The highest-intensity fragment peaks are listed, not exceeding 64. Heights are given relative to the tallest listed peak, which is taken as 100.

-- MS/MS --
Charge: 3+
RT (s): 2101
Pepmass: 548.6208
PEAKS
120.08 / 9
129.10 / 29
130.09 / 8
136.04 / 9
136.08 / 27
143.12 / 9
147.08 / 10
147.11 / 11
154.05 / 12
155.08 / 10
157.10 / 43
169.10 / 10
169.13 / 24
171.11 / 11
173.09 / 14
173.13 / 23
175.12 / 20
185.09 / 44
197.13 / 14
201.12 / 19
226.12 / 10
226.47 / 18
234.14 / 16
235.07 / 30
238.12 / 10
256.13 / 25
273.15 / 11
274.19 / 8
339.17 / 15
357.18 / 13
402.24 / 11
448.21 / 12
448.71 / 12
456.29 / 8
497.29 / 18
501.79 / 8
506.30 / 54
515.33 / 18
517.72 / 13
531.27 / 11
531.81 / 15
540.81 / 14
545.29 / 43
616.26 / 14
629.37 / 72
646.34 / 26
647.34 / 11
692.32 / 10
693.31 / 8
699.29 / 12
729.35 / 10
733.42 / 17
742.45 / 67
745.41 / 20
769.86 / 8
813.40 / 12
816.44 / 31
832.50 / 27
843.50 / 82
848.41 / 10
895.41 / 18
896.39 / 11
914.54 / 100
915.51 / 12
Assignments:
129.10,y1-H2O
130.09,y1-NH3
147.11,y1
155.08,b2-H2O
173.09,b2
226.12,b3-H2O
234.14,y2
273.15,y5++
545.29,y5
616.26,b7
646.34,y6
729.35,b8
745.41,y7
816.44,y8
915.51,y9
Putative IDs: {"ATADAADIVAVTPVDSK": "confident"}
Molecular formula: C70H118N18O27; Monoisotopic mass: 1642.8414 Da; Precursor mass error: -0.5 ppm; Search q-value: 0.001; Order not shown by the fragments: A1-T2, A3-D7, P13-D15

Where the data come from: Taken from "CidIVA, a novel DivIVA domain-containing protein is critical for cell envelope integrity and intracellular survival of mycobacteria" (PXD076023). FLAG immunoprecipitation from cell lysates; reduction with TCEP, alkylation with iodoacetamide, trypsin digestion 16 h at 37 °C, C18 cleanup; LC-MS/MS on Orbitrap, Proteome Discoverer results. The sample: organism: Mycobacterium smegmatis; material: cell lysate immunoprecipitate; treatment: anti-FLAG pull-down; time: 12 h growth. The proteins underwent trypsin digestion. Fragmentation: HCD; instrument: orbitrap.